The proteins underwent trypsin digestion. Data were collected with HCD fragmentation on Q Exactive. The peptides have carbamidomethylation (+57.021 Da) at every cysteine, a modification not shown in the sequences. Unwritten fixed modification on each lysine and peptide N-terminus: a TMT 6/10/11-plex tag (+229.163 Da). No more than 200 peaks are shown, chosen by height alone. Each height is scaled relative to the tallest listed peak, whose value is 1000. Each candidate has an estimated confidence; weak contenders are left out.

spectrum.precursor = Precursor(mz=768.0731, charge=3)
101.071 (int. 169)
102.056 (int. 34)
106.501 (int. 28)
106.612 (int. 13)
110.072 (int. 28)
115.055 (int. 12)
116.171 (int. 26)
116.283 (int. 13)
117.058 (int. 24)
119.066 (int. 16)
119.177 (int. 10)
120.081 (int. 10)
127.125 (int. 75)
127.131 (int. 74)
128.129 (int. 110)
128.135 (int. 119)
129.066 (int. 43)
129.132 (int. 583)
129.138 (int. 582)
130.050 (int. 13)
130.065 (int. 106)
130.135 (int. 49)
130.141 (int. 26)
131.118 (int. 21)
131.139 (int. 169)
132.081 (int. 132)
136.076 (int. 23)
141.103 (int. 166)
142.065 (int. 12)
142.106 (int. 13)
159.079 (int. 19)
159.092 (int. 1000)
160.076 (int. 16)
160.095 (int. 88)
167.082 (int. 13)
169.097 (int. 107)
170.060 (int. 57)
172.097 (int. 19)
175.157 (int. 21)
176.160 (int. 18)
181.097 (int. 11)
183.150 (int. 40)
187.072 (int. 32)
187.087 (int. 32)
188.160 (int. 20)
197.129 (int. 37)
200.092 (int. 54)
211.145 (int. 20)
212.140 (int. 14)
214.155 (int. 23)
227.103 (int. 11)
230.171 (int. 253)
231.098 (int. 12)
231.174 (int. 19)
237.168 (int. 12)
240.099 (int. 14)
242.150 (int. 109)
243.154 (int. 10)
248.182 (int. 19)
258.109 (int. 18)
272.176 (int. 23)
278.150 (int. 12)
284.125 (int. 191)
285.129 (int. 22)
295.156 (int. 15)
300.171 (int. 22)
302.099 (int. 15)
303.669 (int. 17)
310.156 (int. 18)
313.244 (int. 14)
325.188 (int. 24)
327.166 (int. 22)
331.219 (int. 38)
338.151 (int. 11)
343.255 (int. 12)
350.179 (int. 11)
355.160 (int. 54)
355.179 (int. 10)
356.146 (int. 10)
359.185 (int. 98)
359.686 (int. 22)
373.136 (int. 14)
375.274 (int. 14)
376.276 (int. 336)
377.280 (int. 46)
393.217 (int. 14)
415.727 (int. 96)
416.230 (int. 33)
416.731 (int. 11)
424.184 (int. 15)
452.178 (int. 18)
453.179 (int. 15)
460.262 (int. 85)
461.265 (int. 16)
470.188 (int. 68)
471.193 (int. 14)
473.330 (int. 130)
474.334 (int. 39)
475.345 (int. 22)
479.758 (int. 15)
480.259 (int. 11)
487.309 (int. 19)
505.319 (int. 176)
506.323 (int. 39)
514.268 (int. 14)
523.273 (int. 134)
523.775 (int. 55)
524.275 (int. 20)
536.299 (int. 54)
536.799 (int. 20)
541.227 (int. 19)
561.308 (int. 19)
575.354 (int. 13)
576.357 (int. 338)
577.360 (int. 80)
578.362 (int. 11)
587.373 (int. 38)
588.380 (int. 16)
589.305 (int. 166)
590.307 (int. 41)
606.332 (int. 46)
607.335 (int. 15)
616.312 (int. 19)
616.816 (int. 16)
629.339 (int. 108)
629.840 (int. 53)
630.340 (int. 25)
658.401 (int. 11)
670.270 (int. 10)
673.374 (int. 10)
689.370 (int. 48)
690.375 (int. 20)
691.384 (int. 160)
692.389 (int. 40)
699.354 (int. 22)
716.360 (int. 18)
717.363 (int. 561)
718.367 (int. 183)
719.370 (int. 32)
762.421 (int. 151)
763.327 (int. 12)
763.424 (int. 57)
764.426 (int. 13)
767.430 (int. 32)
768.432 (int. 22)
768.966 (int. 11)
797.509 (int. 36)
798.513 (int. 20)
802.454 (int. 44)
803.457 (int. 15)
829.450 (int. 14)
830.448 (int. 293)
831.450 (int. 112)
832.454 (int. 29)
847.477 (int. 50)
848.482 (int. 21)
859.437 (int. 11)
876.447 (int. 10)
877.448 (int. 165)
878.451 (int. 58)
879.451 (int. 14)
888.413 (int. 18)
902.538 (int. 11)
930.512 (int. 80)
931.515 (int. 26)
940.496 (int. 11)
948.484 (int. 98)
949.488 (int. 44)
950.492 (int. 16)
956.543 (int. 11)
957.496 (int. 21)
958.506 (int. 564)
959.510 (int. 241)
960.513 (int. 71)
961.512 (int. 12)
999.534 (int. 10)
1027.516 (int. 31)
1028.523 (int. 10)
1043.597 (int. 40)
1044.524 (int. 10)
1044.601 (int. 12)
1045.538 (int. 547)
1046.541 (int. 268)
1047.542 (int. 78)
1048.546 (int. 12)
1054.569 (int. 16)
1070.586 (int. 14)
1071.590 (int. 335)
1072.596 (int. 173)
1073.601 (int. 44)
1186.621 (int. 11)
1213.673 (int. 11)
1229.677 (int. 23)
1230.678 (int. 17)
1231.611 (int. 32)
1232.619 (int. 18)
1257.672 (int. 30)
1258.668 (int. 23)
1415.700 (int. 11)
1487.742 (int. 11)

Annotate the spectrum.
101.071 = immonium Q, 102.056 = immonium E, 127.125 = tag reporter, 127.131 = tag reporter, 128.129 = tag reporter, 128.135 = tag reporter, 129.132 = tag reporter, 129.138 = tag reporter, 130.135 = tag reporter, 130.141 = tag reporter, 131.139 = tag reporter, 141.103 = int. PA-CO, 142.106 = int. PA-CO M+1, 159.079 = int. AD-CO, 159.092 = immonium W, 160.095 = immonium W M+1, 169.097 = int. PA, 187.072 = int. AD, 214.155 = int. QL-CO, 230.171 = whole tag, 231.174 = whole tag M+1, 240.099 = int. EQ-H2O, 242.150 = int. QL, 243.154 = int. QL M+1, 258.109 = int. EQ, 272.176 = int. LW-CO, 284.125 = int. PAD, 285.129 = int. PAD M+1, 300.171 = int. LW, 302.099 = int. DAD, 331.219 = b1, 355.160 = int. PADA, 355.179 = int. WPA, 373.136 = int. ADAD, 376.276 = y1, 377.280 = y1 M+1, 460.262 = b2, 461.265 = b2 M+1, 470.188 = int. PADAD, 471.193 = int. PADAD M+1, 487.309 = y2-H2O, 505.319 = y2, 506.323 = y2 M+1, 514.268 = y8-H2O++, 523.273 = y8++, 523.775 = y8++ M+1, 524.275 = y8++ M+2, 541.227 = int. PADADA, 561.308 = a3, 576.357 = y3, 577.360 = y3 M+1, 578.362 = y3 M+2, 589.305 = b3, 590.307 = b3 M+1, 616.312 = y9++, 616.816 = y9++ M+1, 673.374 = y4-H2O, 689.370 = a4, 690.375 = a4 M+1, 691.384 = y4, 692.389 = y4 M+1, 699.354 = b4-H2O, 717.363 = b4, 718.367 = b4 M+1, 719.370 = b4 M+2, 762.421 = y5, 763.424 = y5 M+1, 764.426 = y5 M+2, 802.454 = a5, 803.457 = a5 M+1, 830.448 = b5, 831.450 = b5 M+1, 832.454 = b5 M+2, 859.437 = y6-H2O, 877.448 = y6, 878.451 = y6 M+1, 879.451 = y6 M+2, 930.512 = a6, 931.515 = a6 M+1, 940.496 = b6-H2O, 948.484 = y7, 949.488 = y7 M+1, 950.492 = y7 M+2, 958.506 = b6, 959.510 = b6 M+1, 960.513 = b6 M+2, 961.512 = b6 M+3, 1043.597 = a7, 1044.601 = a7 M+1, 1045.538 = y8, 1046.541 = y8 M+1, 1047.542 = y8 M+2, 1048.546 = y8 M+3, 1054.569 = b7-NH3, 1071.590 = b7, 1072.596 = b7 M+1, 1073.601 = b7 M+2, 1229.677 = a8, 1230.678 = a8 M+1, 1231.611 = y9, 1232.619 = y9 M+1, 1257.672 = b8, 1258.668 = b8 M+1

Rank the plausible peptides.
TEEQLQLWPADADAEK (confident, 99%)

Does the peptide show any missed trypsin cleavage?
None were missed.

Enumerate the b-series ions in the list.
b1, b2, b3, b4, b5, b6, b7 and b8.

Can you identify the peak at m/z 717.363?
The peak at m/z 717.363 belongs to b4, i.e. the first 4 residues (TEEQ), charge 1+.